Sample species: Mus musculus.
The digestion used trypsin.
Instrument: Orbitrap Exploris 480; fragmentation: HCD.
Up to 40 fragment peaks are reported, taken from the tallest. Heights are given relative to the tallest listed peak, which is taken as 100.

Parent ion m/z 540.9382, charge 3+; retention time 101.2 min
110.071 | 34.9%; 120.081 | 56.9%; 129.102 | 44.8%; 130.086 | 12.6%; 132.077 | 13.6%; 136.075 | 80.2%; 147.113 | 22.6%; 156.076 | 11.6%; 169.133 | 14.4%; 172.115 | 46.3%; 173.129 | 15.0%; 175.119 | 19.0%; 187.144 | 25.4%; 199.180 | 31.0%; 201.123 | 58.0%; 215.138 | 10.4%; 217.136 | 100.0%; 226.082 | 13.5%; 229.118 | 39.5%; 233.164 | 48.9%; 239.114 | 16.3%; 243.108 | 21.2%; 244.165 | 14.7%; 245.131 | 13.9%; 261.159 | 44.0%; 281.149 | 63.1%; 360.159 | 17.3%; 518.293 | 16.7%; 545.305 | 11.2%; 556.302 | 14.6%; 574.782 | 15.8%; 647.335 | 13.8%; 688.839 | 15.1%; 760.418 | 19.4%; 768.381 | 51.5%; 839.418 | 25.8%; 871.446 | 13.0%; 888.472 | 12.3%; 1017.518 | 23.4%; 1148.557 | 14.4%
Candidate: MIDLMEQLEKQDK - 99%
Mods: none
Molecular formula: C68H117N17O24S2
Theoretical neutral mass: 1619.7899 Da
Intensity explained: 31%
Cleavages seen: 9 of 12
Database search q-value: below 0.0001
Source protein: Unconventional myosin-Va (Myo5a, Q99104)
Residues: 1410-1422
Precursor neutral mass: 1619.793 Da
Stretches of unproven order: M1-I2, K10-D12
Peak annotations: 129.102 -> y1-H2O, 130.086 -> y1-NH3, 147.113 -> y1, 217.136 -> a2, 245.131 -> b2, 360.159 -> b3, 518.293 -> y4, 574.782 -> y9++, 647.335 -> y5, 688.839 -> y11++, 760.418 -> y6, 871.446 -> y7-NH3, 888.472 -> y7, 1017.518 -> y8, 1148.557 -> y9